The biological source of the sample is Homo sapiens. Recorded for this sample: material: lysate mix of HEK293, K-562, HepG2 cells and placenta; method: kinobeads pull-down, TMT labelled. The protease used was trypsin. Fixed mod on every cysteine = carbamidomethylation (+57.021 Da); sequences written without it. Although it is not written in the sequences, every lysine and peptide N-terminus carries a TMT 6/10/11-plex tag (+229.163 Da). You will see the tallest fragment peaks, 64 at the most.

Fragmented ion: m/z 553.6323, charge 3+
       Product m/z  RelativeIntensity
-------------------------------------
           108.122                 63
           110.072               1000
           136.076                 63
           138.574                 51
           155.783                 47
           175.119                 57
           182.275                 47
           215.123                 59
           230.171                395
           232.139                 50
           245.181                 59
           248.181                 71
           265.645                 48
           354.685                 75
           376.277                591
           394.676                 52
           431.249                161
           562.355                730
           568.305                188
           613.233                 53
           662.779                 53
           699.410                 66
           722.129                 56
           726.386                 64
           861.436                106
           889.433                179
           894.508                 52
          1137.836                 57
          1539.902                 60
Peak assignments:
y1 +K 376.277
y2 +W 562.355
y3 +H 699.410
b2 +SN 431.249
b3 +H 568.305
b5 +TG 726.386
b6 +Y 889.433
b5-H2O++ 354.685
immonium H 110.072
immonium Y 136.076
whole tag 230.171
Rank 1: SNHTGYAHWK
How sure: 99%
Formula: C70[13C]8H113N19[15N]2O19 | Monoisotopic mass: 1657.8731 Da | Matched intensity: 77% | Bond coverage: 7 of 9 | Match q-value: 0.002 | Termini: one end was not made by the enzyme